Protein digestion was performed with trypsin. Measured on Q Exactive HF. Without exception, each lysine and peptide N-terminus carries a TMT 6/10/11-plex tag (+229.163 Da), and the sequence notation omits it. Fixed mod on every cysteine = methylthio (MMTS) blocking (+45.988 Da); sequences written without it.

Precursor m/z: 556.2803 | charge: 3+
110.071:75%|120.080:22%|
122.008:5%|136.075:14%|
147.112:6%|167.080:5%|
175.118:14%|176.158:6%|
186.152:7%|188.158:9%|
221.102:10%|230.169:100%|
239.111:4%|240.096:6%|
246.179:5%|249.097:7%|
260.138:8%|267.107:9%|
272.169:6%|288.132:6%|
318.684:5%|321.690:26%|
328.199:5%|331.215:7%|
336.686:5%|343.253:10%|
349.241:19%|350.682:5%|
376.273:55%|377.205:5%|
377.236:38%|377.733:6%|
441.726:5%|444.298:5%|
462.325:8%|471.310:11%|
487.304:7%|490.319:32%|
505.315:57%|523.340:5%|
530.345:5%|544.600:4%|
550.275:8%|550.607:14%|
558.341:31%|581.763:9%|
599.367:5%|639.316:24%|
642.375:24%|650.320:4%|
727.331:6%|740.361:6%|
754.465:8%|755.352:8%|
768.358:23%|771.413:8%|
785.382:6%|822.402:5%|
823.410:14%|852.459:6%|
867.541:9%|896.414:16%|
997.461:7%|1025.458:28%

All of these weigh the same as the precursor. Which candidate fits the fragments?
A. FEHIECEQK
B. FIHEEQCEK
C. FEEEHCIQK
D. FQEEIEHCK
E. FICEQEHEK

E (FICEQEHEK).

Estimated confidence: 0.99
Ion assignments:
110.071 → imm. H
120.080 → imm. F
230.169 → cleaved tag
239.111 → EH-CO internal
249.097 → EH-H2O internal
267.107 → EH internal
321.690 → y3++
349.241 → a1
376.273 → y1
377.205 → y4-H2O++
377.236 → b1
441.726 → y5-NH3++
462.325 → a2
487.304 → y2-H2O
490.319 → b2
505.315 → y2
550.275 → parent-H2O+++
550.607 → parent-NH3+++
581.763 → b7++
639.316 → b3
642.375 → y3
740.361 → a4
768.358 → b4
771.413 → y4
896.414 → b5
997.461 → a6
1025.458 → b6